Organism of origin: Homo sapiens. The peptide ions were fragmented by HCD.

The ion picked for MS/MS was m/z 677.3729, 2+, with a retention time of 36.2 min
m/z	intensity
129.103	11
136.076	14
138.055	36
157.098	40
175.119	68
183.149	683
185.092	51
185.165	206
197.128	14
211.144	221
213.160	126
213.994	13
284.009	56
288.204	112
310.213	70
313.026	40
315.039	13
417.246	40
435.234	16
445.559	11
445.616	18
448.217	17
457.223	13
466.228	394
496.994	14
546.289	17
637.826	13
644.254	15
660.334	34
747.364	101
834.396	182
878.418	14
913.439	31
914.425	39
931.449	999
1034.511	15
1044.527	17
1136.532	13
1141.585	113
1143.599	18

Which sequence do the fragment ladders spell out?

Taking the precursor at m/z 677.3729 with its charge of 2+, we get a neutral mass of 1352.731 Da.

Start at 19.018 (water plus a proton) and follow the y series from the C-terminus:
y1 175.119: +156.101 = R
y2 288.204: +113.085 = L/I
y3 417.246: +129.042 = E
y4 546.289: +129.043 = E
y5 660.334: +114.045 = N
y6 747.364: +87.030 = S
y7 834.396: +87.032 = S
y8 931.449: +97.053 = P
y9 1044.527: +113.078 = L/I
y10 1141.585: +97.058 = P
Interval from the last y ion to the full peptide (MH+): 212.15 = a mass that would fit L/I + V

Stepping through the b ions from the N-terminus, beginning from a proton (1.007):
b2 213.160: +212.153 = a mass that would fit L/I + V
b3 310.213: +97.053 = P

Reading, N- to C-terminus: <212.153>PLPSSNEELR (unresolved stretches are given as masses). I and L are not distinguished.

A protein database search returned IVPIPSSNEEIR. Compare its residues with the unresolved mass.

212.153: IV, 212.152 by calculation
Whole peptide: calculated 1352.730 Da, measured 1352.731.

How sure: secure, 99%
Assigned peaks:
| m/z | ion |
|---|---|
| 931.449 | y8+ |
| 183.149 | int PI-CO |
| 466.228 | y8++ |
| 211.144 | int PI |
| 185.165 | a2+ |
| 834.396 | y7+ |
| 213.160 | b2+ |
| 1141.585 | y10+ |
| 288.204 | y2+ |
| 747.364 | y6+ |
| 310.213 | b3+ |
| 175.119 | y1+ |
| 185.092 | int PS |
| 157.098 | int PS-CO |
| 417.246 | y3+ |
| 914.425 | y8-NH3+ |
| 660.334 | y5+ |
| 913.439 | y8-H2O+ |
| 1044.527 | y9+ |
| 546.289 | y4+ |
| 644.254 | int PSSNEE |
| 197.128 | int VP |
| 457.223 | y8-H2O++ |